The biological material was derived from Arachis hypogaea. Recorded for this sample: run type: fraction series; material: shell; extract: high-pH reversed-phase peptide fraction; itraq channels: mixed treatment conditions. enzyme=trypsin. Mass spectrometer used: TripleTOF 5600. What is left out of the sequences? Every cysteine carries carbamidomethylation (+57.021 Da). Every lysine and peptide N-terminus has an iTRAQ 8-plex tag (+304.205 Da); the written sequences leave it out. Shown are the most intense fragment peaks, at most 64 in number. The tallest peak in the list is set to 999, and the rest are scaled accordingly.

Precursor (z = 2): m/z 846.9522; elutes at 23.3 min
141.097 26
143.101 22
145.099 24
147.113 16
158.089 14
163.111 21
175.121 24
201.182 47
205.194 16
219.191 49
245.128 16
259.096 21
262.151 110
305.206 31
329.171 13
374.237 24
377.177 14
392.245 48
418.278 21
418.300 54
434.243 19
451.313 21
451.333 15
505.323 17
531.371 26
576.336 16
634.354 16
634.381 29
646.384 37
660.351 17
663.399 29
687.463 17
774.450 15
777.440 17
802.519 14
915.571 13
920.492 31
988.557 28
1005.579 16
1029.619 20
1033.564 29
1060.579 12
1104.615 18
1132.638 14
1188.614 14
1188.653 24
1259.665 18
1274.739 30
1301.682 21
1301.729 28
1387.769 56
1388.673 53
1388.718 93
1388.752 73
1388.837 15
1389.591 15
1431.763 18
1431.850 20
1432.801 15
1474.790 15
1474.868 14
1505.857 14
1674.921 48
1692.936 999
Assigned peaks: 175.121 is y1 +R, 262.151 is y2 +S, 377.177 is y3 +D, 660.351 is y6 +VAL, 988.557 is y9 +SQI, 1188.614 is y11 +EA, 1301.729 is y12 +I, 392.245 is b1 +S, 505.323 is b2 +I, 634.381 is b3 +E, 920.492 is b6 +ASQ, 1033.564 is b7 +I, 1132.638 is b8 +V, 1431.763 is b11 +ALD, 158.089 is y1-NH3, 245.128 is y2-NH3, 774.450 is b5-H2O, 1005.579 is a7, 1692.936 is p, 305.206 is whole tag
Interpretation: SIEASQIVALDSR 99%
Formula: C65[13C]7H125N20[15N]O25
Theoretical neutral mass: 1691.9361 Da
Share of listed intensity explained: 56%
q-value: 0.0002
Neutral mass: 1691.890 Da
Order taken from the database: S5-Q6, A9-L10